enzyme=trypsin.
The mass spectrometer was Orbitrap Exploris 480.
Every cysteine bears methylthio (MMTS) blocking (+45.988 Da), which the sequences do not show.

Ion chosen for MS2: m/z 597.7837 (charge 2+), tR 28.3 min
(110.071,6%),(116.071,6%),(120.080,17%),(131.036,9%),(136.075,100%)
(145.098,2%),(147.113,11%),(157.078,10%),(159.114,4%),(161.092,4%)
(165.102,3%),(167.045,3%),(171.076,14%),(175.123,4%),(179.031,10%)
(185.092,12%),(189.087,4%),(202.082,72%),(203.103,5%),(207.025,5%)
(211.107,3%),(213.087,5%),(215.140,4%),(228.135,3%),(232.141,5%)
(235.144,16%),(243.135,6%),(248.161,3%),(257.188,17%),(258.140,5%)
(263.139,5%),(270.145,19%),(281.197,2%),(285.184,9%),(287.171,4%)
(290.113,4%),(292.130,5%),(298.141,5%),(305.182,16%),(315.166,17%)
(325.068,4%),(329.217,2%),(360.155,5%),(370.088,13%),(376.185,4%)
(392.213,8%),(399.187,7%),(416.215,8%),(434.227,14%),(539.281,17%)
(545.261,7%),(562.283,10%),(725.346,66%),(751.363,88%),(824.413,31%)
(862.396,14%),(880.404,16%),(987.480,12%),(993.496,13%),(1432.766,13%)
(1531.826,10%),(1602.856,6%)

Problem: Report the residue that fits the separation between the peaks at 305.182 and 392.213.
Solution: The spacing of 87.031 matches serine (S), whose residue mass is 87.032.

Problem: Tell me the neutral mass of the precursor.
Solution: Taking the proton mass 1.00728 off the m/z and then multiplying by 2 gives 1193.553 Da.

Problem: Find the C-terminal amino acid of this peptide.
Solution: Lysine [K].

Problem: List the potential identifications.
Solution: SNLEPDFSASK, probability 0.99

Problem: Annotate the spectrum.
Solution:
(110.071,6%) ?,(116.071,6%) ?,(120.080,17%) immonium F,(131.036,9%) ?,(136.075,100%) ?
(145.098,2%) ?,(147.113,11%) y1+,(157.078,10%) ?,(159.114,4%) ?,(161.092,4%) ?
(165.102,3%) ?,(167.045,3%) ?,(171.076,14%) ?,(175.123,4%) ?,(179.031,10%) ?
(185.092,12%) ?,(189.087,4%) ?,(202.082,72%) b2+,(203.103,5%) ?,(207.025,5%) ?
(211.107,3%) ?,(213.087,5%) ?,(215.140,4%) ?,(228.135,3%) ?,(232.141,5%) ?
(235.144,16%) ?,(243.135,6%) ?,(248.161,3%) ?,(257.188,17%) ?,(258.140,5%) ?
(263.139,5%) ?,(270.145,19%) y5++,(281.197,2%) ?,(285.184,9%) ?,(287.171,4%) a3+
(290.113,4%) ?,(292.130,5%) ?,(298.141,5%) b3-NH3+,(305.182,16%) y3+,(315.166,17%) b3+
(325.068,4%) ?,(329.217,2%) ?,(360.155,5%) int PDF,(370.088,13%) ?,(376.185,4%) y7++
(392.213,8%) y4+,(399.187,7%) ?,(416.215,8%) ?,(434.227,14%) ?,(539.281,17%) y5+
(545.261,7%) y10-H2O++,(562.283,10%) ?,(725.346,66%) ?,(751.363,88%) y7+,(824.413,31%) ?
(862.396,14%) y8-H2O+,(880.404,16%) y8+,(987.480,12%) ?,(993.496,13%) y9+,(1432.766,13%) ?
(1531.826,10%) ?,(1602.856,6%) ?

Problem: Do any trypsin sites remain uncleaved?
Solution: No missed cleavages.

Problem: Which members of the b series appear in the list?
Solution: b2 and b3.